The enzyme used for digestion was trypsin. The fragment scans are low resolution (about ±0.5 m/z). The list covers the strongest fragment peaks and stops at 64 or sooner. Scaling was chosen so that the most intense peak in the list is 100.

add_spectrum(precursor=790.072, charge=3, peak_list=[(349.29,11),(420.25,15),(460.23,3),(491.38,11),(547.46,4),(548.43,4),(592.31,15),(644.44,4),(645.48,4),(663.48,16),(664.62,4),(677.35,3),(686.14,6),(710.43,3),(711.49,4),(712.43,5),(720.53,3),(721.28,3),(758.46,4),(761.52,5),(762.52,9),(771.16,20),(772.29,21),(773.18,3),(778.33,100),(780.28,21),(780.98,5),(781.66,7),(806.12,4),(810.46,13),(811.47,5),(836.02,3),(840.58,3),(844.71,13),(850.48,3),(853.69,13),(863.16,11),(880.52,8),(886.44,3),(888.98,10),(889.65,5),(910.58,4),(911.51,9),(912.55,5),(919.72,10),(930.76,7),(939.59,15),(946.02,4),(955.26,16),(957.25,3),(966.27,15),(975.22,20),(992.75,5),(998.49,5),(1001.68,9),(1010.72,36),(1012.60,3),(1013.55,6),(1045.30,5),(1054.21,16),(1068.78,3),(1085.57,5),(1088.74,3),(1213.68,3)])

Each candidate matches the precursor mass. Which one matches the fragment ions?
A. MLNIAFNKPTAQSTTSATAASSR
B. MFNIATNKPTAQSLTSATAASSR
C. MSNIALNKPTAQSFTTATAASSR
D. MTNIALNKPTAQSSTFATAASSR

D fits best.

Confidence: very strong
Assigned peaks: 349.29 = y(3); 420.25 = y(4); 460.23 = b(4); 491.38 = y(5); 592.31 = y(6); 644.44 = b(6); 645.48 = y(7)-H2O; 663.48 = y(7); 664.62 = y(7) iso1; 686.14 = b(13)^2+; 758.46 = b(7); 771.16 = b(15)-H2O^2+; 780.28 = b(15)^2+; 806.12 = y(16)^2+; 810.46 = y(8); 811.47 = y(8) iso1; 844.71 = b(16)-H2O^2+; 853.69 = b(16)^2+; 863.16 = y(17)^2+; 886.44 = b(8); 888.98 = b(17)^2+; 911.51 = y(9); 912.55 = y(9) iso1; 919.72 = y(18)^2+; 939.59 = b(18)^2+; 955.26 = y(19)^2+; 966.27 = b(19)-H2O^2+; 975.22 = b(19)^2+; 998.49 = y(10); 1001.68 = b(20)-H2O^2+; 1010.72 = b(20)^2+; 1054.21 = b(21)^2+; 1068.78 = y(21)^2+; 1085.57 = y(11); 1213.68 = y(12)